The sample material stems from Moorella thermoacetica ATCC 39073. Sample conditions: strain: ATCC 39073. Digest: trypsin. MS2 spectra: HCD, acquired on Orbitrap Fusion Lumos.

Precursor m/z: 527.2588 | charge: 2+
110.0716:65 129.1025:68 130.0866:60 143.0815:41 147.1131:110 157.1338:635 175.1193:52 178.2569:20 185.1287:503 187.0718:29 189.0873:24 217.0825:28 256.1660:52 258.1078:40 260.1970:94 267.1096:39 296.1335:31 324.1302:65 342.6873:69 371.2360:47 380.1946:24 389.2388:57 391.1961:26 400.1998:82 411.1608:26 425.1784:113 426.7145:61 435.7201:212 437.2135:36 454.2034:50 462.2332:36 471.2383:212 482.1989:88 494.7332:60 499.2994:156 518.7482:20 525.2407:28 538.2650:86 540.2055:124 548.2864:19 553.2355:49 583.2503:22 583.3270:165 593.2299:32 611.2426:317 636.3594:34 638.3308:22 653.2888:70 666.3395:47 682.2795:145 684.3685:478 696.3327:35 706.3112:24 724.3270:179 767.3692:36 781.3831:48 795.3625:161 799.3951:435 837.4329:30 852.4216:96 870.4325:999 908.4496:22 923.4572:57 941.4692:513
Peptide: DTSNHPNIR (0.35)
Precursor neutral mass: 1052.503 Da
Assigned peaks:
110.0716  immonium H
175.1193  y1
189.0873  a2
217.0825  b2
499.2994  y4
518.7482  precursor-17^2
636.3594  y5
837.4329  y7